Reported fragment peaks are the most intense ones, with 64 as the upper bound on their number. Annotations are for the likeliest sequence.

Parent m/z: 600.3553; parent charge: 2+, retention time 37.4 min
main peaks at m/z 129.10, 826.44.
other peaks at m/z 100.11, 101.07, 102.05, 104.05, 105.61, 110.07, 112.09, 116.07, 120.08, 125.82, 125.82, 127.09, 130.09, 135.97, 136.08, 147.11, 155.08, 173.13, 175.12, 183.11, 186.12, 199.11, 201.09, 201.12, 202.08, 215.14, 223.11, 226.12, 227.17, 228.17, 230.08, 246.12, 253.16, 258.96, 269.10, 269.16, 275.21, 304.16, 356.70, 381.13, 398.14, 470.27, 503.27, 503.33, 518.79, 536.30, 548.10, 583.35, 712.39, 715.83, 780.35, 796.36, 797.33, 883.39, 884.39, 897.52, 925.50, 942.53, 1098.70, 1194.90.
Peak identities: 129.10 [y1-H2O], 826.44 [b7], 897.52 [a8], 925.50 [b8], 147.11 [y1], 130.09 [y1-NH3], 712.39 [b6], 275.21 [y2], 583.35 [b5], 102.05 [imm(E)], 470.27 [b4], 253.16 [b2-NH3], 518.79 [b9-NH3 2+], 356.70 [b6 2+], 112.09 [imm(R-NH3)]
Suggested sequence: LRAEIENVKK
Est. probability: 0.99
Precursor mass error: -6.1 ppm; Share of listed intensity explained: 47%; Bond coverage: 6 of 9; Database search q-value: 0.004; Protein: Keratin, type II cytoskeletal 2 oral (KRT76, Q01546); Taxon: Homo sapiens; Precursor neutral mass: 1198.696 Da; Order not fixed by the main ion series: L1-E4

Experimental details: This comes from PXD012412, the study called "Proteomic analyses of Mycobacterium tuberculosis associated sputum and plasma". Species listed for the study: Mycobacterium tuberculosis and Homo sapiens. Conditions of this sample: extract: FASP tryptic digest. Digestion was done with trypsin. Peptides were fragmented with HCD and the spectra were recorded on Q Exactive.